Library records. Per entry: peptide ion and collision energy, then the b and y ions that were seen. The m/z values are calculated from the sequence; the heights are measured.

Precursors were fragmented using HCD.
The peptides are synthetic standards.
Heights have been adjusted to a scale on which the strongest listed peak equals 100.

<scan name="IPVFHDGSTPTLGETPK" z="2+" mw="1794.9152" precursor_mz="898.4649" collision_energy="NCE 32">
<mass_to_charge>147.113 211.144 244.166 310.213 345.213 457.281 474.256 531.277 576.788 594.340 633.330 644.361 670.328 709.367 743.862 745.409 766.388 776.886 793.396 825.412 841.923 842.462 853.420 943.509 954.468 1030.542 1087.563 1152.568 1202.590 1265.652 1322.674 1339.649 1451.717 1486.717 1552.764 1585.786 1682.838</mass_to_charge>
<int>17 28 100 22 31 15 4 28 8 15 4 11 60 19 47 3 4 3 9 2 91 45 7 13 15 10 53 10 67 9 7 56 14 23 17 14 2</int>
<label>"y1" "b2" "y2" "b3" "y3" "b4" "y4" "y5" "b11^2+" "b5" "b12^2+" "y6" "y13^2+" "b6" "y14^2+" "y7" "b7" "b15^2+" "y15^2+" "b16^2+" "y16^2+" "y8" "b8" "y9" "b9" "y10" "y11" "b11" "y12" "b12" "b13" "y13" "b14" "y14" "b15" "y15" "y16"</label>
</scan>

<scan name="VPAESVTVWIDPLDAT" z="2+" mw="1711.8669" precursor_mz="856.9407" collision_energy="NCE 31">
<mass_to_charge>120.066 191.103 197.128 268.166 306.130 397.208 484.240 516.266 583.309 631.293 684.356 783.425 930.457 969.504 1082.588 1197.615</mass_to_charge>
<int>14 18 6 5 5 88 47 100 30 37 72 95 27 49 33 64</int>
<label>"y1" "y2" "b2" "b3" "y3" "b4" "b5" "y5" "b6" "y6" "b7" "b8" "y8" "b9" "b10" "b11"</label>
</scan>

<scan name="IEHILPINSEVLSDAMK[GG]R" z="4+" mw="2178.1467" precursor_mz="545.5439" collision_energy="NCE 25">
<mass_to_charge>175.119 243.134 303.684 310.171 352.211 380.193 408.753 411.200 417.257 465.774 467.742 493.277 509.290 517.277 525.272 548.297 573.811 581.798 606.361 619.334 623.346 625.314 679.888 682.335 689.362 703.414 734.361 738.877 787.404 816.498 821.393 930.541 934.477 1033.546 1146.615 1162.589</mass_to_charge>
<int>11 5 13 9 100 17 11 20 23 18 24 35 14 42 16 30 10 14 93 27 15 54 6 81 8 46 34 7 24 31 85 12 49 16 8 5</int>
<label>"y1" "b2" "b5^2+" "y4^2+" "b6^2+" "b3" "b7^2+" "y6^2+" "y2" "b8^2+" "y7^2+" "b4" "b9^2+" "y8^2+" "y13^3+" "y3" "b10^2+" "y9^2+" "b5" "y4" "b11^2+" "y10^2+" "b12^2+" "y11^2+" "y17^3+" "b6" "y5" "y12^2+" "y13^2+" "b7" "y6" "b8" "y7" "y8" "b10" "y9"</label>
</scan>

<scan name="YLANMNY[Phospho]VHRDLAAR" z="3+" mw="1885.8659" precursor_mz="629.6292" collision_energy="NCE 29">
<mass_to_charge>175.119 246.156 277.155 317.193 348.192 351.206 419.736 430.277 462.235 469.270 545.304 590.785 647.806 713.326 770.348 805.867 838.464 862.409</mass_to_charge>
<int>5 1 21 2 3 1 3 8 1 3 3 4 20 20 33 100 1 12</int>
<label>"y1" "y2" "b2" "y3" "b3" "y6^2+" "y7^2+" "y4" "b4" "y8^2+" "y5" "y9^2+" "y10^2+" "y11^2+" "y12^2+" "y13^2+" "y7" "y14^2+"</label>
</scan>